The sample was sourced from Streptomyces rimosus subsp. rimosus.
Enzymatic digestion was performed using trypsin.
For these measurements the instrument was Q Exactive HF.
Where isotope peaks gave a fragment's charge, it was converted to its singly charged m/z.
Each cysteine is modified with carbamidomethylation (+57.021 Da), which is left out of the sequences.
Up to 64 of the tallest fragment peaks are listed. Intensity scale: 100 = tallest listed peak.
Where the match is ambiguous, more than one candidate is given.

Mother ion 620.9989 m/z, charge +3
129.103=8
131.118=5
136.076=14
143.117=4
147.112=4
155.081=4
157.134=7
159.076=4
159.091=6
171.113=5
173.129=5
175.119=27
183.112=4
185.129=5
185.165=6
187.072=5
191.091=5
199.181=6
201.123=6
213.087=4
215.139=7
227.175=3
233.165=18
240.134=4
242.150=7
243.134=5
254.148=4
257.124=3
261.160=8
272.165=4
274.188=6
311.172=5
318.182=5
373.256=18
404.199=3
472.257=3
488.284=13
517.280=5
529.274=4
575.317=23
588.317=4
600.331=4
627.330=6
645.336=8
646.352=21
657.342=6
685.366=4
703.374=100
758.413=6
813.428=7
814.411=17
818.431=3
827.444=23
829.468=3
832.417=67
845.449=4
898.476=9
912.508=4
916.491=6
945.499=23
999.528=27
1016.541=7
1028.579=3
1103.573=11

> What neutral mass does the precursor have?
Result 1859.975 Da; calc: (m/z − 1.00728) × 3.

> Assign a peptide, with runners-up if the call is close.
LFGAGAAGLSALEGASDVVR
Posterior probability: 0.99
Lower-ranked matches: n/a

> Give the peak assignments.
175.119  y1
274.188  y2
373.256  y3
488.284  y4
575.317  y5
646.352  y6
703.374  y7
832.417  y8
945.499  y9
1016.541  y10
1103.573  y11
261.160  b2
318.182  b3
517.280  b6
588.317  b7
645.336  b8
845.449  b10
916.491  b11
685.366  y7-H2O
814.411  y8-H2O
627.330  b8-H2O
827.444  b10-H2O
898.476  b11-H2O
233.165  a2
143.117  internal GL-CO
157.134  internal AL-CO
159.076  internal SA
171.113  internal GL
173.129  internal LS-CO
183.112  internal LS-H2O
185.129  internal AL
187.072  internal EG
201.123  internal LS
215.139  internal LE-CO
242.150  internal AGL
243.134  internal LE
257.124  internal GAGA